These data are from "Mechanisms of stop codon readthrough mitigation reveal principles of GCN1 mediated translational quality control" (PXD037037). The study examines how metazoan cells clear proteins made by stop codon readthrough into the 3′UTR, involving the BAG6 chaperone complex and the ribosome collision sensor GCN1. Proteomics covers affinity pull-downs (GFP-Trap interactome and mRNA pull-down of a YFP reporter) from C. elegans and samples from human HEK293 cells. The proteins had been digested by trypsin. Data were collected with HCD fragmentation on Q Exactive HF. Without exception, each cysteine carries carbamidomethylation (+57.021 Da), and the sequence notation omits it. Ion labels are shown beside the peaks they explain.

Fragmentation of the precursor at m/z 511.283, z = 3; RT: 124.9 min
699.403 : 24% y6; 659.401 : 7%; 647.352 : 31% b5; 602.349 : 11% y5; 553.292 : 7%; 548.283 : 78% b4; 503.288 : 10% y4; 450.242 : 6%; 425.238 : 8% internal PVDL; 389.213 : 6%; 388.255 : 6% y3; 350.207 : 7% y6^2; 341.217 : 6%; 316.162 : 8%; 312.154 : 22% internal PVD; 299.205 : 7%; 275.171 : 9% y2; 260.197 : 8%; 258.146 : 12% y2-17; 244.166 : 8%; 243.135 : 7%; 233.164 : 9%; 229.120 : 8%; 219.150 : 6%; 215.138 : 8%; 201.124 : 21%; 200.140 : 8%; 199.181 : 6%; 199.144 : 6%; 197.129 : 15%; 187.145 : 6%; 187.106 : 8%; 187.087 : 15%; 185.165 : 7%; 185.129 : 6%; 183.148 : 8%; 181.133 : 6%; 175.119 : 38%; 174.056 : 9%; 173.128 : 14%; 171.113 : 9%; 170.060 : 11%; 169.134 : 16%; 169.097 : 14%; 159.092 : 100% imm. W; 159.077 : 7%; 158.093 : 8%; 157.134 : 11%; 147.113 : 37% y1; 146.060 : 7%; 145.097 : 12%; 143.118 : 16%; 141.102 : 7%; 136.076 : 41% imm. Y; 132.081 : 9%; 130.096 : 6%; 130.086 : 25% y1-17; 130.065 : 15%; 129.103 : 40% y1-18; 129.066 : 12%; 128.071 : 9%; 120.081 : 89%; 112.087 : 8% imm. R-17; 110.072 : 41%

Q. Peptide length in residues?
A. The peptide has 12 residues.

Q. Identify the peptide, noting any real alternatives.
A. RYIDVWPVDLQK (0.99)

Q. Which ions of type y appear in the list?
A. y1, y2, y3, y4, y5 and y6.